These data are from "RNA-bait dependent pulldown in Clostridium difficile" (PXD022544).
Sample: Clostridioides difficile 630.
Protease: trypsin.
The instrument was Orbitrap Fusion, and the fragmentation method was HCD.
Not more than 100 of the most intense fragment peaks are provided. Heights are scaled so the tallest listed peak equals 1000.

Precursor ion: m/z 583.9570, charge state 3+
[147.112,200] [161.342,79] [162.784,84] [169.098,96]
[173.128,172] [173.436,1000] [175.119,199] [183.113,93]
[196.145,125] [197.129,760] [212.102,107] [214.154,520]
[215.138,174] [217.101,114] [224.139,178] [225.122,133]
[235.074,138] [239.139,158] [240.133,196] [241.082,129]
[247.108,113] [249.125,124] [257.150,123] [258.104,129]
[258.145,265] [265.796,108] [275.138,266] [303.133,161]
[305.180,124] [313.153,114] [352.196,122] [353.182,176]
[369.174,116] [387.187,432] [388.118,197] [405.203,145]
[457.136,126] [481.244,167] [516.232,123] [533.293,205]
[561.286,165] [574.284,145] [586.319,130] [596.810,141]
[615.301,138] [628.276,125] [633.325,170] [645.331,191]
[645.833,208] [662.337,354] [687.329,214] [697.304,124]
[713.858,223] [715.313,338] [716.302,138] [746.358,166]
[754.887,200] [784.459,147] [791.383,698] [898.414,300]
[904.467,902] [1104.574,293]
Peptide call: QIQEM(+15.99)SIIEEKEEK
Confidence: 99%
Competing matches: nothing close
Mods: oxidation on M5
Molecular formula: C73H124N18O29S
Precursor error: -0.6 ppm
Share of listed intensity explained: 43%
Backbone bonds with an ion: 7 of 13
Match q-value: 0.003
Source protein: ABC-type transport system, ATP-binding protein (CD630_01700, Q18CQ9)
Taxon: Clostridioides difficile
Interpreted peaks: y1 (147.11); a2 (214.15); b2-H2O (224.14); b2-NH3 (225.12); int(M(+15.99)S) (235.07); y2-H2O (258.15); b3-H2O (352.20); b3-NH3 (353.18); y3-H2O (387.19); y3 (405.20); b4-H2O (481.24); int(EEKE) (516.23); y4 (533.29); b5-H2O (628.28); y5 (662.34); b6-H2O (715.31); b6-NH3 (716.30); y12-NH3²⁺ (746.36); y6 (791.38); y7 (904.47); y9 (1104.57)